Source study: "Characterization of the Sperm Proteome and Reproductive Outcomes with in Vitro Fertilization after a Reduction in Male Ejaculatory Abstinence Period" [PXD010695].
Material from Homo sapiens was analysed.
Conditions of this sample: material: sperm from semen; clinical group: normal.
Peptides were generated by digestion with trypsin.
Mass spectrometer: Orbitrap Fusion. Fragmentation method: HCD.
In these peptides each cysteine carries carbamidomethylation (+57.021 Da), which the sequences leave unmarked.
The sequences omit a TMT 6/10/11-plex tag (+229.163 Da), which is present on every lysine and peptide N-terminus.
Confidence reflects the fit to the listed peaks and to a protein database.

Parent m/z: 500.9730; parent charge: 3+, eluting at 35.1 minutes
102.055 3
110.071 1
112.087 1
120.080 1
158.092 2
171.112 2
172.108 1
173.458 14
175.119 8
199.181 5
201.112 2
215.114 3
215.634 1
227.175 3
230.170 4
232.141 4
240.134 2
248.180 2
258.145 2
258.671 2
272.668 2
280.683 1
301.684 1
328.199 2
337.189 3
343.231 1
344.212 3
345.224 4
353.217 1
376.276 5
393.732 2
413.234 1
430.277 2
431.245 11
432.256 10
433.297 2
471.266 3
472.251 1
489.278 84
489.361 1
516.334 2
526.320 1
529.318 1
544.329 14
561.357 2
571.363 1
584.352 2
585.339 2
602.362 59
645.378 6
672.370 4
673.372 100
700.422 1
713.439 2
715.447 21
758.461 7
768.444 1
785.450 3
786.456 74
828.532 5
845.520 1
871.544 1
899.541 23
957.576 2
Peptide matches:
* NSLEILLGSIGR (high, 90%)
Theoretical neutral mass: 1499.8874 Da
Mass error: +6.5 ppm
Matched intensity: 88%
Backbone bonds with an ion: 11 of 11
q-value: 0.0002
Stretches of unproven order: none
Explained peaks:
102.055 3 immonium E
110.071 1 none
112.087 1 immonium R-NH3
120.080 1 none
158.092 2 y1-NH3
171.112 2 int LG
172.108 1 none
173.458 14 none
175.119 8 y1
199.181 5 int IL-CO
201.112 2 none
215.114 3 y2-NH3
215.634 1 none
227.175 3 int IL
230.170 4 tag ion
232.141 4 y2
240.134 2 int LGS-H2O
248.180 2 none
258.145 2 int LGS
258.671 2 none
272.668 2 none
280.683 1 none
301.684 1 y6²⁺
328.199 2 y3-NH3
337.189 3 none
343.231 1 none
344.212 3 b1
345.224 4 y3
353.217 1 none
376.276 5 none
393.732 2 none
413.234 1 b2-H2O
430.277 2 none
431.245 11 b2
432.256 10 y4
433.297 2 none
471.266 3 y5-H2O
472.251 1 y5-NH3
489.278 84 y5
489.361 1 none
516.334 2 a3
526.320 1 b3-H2O
529.318 1 none
544.329 14 b3
561.357 2 none
571.363 1 none
584.352 2 y6-H2O
585.339 2 y6-NH3
602.362 59 y6
645.378 6 a4
672.370 4 none
673.372 100 b4
700.422 1 none
713.439 2 none
715.447 21 y7
758.461 7 a5
768.444 1 b5-H2O
785.450 3 none
786.456 74 b5
828.532 5 y8
845.520 1 none
871.544 1 a6
899.541 23 b6
957.576 2 y9